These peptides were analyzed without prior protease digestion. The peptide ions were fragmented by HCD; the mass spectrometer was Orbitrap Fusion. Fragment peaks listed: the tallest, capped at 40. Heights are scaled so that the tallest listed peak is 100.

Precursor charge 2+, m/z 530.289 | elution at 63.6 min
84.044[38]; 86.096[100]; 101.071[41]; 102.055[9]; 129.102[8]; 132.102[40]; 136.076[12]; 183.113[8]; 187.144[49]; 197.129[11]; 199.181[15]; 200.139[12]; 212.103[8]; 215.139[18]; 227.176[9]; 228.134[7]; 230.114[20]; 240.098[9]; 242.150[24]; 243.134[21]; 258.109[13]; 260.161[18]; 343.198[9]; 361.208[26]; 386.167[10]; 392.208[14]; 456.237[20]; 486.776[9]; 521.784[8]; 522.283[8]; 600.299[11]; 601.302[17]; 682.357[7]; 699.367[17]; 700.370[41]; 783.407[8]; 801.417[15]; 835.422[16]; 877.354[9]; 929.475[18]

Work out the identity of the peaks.
y1 +L 132.102, y2 +Q 260.161, y3 +T 361.208, b2 +TL 215.139, b3 +Q 343.198, b5 +EQ 600.299, b6 +V 699.367, y2-H2O 242.150, y2-NH3 243.134, b2-H2O 197.129, a2 187.144, internal-QV-CO 200.139, internal-TQ-H2O 212.103, internal-QV 228.134, internal-TQ 230.114, internal-QE-H2O 240.098, internal-QE 258.109, internal-QEQ 386.167, imm E-H2O 84.044, imm L/I 86.096, imm Q 101.071, imm E 102.055

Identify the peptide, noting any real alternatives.
#1 TLQEQVTQL [99%]

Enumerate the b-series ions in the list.
b2, b3, b5 and b6.

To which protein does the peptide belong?
Early endosome antigen 1 (EEA1, Q15075), residues 572 to 580.